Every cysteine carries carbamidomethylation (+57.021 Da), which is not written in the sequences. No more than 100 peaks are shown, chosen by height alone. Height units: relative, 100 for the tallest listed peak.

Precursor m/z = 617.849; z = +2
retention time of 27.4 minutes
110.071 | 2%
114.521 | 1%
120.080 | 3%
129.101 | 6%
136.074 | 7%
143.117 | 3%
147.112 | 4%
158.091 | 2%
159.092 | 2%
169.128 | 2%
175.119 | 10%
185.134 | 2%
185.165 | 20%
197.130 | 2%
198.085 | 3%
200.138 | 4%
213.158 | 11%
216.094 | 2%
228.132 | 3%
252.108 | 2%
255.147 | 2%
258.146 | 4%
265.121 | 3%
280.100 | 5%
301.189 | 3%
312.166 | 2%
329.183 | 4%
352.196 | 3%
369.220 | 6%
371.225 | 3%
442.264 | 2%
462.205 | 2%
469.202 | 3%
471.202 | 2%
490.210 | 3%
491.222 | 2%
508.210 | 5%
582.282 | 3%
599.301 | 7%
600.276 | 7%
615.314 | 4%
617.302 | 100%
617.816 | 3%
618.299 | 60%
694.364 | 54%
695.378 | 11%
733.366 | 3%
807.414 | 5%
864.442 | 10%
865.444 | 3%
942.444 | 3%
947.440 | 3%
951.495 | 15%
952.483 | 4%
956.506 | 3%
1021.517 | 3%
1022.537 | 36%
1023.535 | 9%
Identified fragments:
  175.119 y1 +R
  369.220 y3 +PP
  694.364 y6 +PNN
  951.495 y9 +SGI
  1022.537 y10 +A
  213.158 b2 +LV
  371.225 b4 +AS
  158.091 y1-NH3
  255.147 y2-NH3
  352.196 y3-NH3
  185.165 a2
  1023.535 y10 isotope
What it could be: {"LVASGIPNNPPR": "confident, 98%"}
Molecular formula: C54H91N17O16 | Calculated monoisotopic mass: 1233.6830 Da | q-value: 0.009 | Measured neutral mass: 1233.683 Da | Order taken from the database: L1-V2, G5-I6, P7-N9

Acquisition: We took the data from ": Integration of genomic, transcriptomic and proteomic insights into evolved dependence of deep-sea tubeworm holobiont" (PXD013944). Sample conditions: organism: Paraescarpia echinospica with endosymbiont; material: trophosome; setting: deep-sea cold seep. For digestion, trypsin was used. The instrument in this experiment was LTQ Orbitrap.